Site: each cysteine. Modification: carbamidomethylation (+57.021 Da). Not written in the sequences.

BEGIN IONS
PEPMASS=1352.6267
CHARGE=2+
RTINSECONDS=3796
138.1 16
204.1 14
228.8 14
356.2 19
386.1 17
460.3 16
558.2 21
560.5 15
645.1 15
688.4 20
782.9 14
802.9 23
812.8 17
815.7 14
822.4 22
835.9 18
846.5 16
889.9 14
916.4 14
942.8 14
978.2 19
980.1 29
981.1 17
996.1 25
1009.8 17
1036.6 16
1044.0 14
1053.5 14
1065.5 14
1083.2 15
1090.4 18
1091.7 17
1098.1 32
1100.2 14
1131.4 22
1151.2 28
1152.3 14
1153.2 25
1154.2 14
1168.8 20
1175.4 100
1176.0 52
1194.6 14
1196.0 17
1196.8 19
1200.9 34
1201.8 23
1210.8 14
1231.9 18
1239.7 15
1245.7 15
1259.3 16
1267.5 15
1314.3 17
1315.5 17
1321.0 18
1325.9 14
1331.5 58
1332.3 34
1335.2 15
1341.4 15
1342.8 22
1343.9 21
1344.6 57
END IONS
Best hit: unknown
Measured neutral mass: 2703.239 Da

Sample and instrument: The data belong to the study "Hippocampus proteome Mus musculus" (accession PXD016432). The biological source of the sample is Mus musculus. Enzyme: trypsin. The mass spectrometer used was Orbitrap Fusion ETD, with HCD as the fragmentation method. The fragment scans are low resolution (about ±0.5 m/z).